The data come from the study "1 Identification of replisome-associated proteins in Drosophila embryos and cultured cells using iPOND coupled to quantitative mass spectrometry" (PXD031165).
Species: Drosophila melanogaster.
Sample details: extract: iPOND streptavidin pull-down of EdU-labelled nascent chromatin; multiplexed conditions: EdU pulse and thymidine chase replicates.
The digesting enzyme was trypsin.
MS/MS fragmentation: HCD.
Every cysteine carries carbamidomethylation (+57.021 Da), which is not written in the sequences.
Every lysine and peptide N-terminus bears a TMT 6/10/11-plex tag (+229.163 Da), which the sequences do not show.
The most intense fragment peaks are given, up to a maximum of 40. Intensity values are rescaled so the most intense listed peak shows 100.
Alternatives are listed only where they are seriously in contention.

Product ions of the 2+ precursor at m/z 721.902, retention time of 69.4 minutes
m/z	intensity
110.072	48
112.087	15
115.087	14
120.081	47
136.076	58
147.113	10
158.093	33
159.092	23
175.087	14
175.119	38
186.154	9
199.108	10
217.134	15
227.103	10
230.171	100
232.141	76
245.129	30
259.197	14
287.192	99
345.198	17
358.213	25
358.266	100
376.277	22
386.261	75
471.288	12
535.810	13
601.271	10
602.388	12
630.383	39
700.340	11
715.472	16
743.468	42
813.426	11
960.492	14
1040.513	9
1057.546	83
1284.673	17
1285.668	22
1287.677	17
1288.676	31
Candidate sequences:
* GVPFLVTH(+15.99)DGR, 0.70
Observed mass: 1441.789 Da
Peak assignments:
110.072  imm H
112.087  imm R-NH3
120.081  imm F
158.093  y1-NH3
175.119  y1
217.134  internal-PF-CO
230.171  cleaved tag
232.141  y2
245.129  internal-PF
259.197  a1
287.192  b1
358.213  internal-PFL
358.266  a2
386.261  b2
601.271  y5
602.388  a4
630.383  b4
700.340  y6
715.472  a5
743.468  b5
813.426  y7
960.492  y8
1040.513  y9-NH3
1057.546  y9